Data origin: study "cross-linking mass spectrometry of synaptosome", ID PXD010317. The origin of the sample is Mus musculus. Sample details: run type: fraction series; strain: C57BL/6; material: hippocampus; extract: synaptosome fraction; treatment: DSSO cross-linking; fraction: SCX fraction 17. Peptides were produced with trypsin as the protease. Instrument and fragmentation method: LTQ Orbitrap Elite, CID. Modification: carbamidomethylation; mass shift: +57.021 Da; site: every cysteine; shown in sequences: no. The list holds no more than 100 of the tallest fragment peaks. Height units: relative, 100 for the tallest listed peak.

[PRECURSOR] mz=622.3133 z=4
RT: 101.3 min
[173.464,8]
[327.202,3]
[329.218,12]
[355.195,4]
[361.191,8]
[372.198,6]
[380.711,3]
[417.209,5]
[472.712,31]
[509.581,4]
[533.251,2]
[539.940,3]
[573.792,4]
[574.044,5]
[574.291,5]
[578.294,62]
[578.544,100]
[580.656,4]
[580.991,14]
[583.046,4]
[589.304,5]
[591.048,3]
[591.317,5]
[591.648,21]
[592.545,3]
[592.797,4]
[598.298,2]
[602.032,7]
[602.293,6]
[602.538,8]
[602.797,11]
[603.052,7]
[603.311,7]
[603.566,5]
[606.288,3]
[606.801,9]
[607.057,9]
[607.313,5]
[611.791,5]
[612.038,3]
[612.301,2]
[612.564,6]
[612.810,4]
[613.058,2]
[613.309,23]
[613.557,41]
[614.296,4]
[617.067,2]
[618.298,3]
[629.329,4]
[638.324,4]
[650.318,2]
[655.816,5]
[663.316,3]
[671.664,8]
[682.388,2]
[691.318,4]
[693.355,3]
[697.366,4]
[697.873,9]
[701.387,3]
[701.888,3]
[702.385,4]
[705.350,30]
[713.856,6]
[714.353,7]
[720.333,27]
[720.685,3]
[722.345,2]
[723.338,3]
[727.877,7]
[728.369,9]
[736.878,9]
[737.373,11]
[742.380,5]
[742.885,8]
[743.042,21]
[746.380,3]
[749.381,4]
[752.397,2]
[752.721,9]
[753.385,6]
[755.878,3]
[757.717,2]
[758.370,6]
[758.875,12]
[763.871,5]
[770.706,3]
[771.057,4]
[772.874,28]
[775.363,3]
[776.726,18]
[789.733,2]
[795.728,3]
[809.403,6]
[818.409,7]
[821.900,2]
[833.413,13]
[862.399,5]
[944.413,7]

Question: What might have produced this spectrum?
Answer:
  TGTLTTNRMTVVQSYLGDTHYK (confidence 0.99)

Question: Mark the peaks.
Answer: 327.202 [int. VVQ] | 355.195 [b4-H2O] | 372.198 [int. TNR] | 417.209 [y7²⁺] | 533.251 [y9-H2O²⁺] | 606.288 [y10²⁺] | 629.329 [b12-H2O²⁺] | 655.816 [y11²⁺] | 663.316 [y5] | 671.664 [y17³⁺] | 693.355 [b13-H2O²⁺] | 705.350 [y12²⁺] | 720.333 [y6] | 736.878 [b14-H2O²⁺] | 737.373 [b14-NH3²⁺] | 743.042 [y19³⁺] | 755.878 [y13²⁺] | 776.726 [y20³⁺] | 795.728 [y21³⁺] | 818.409 [b15-H2O²⁺] | 833.413 [y7]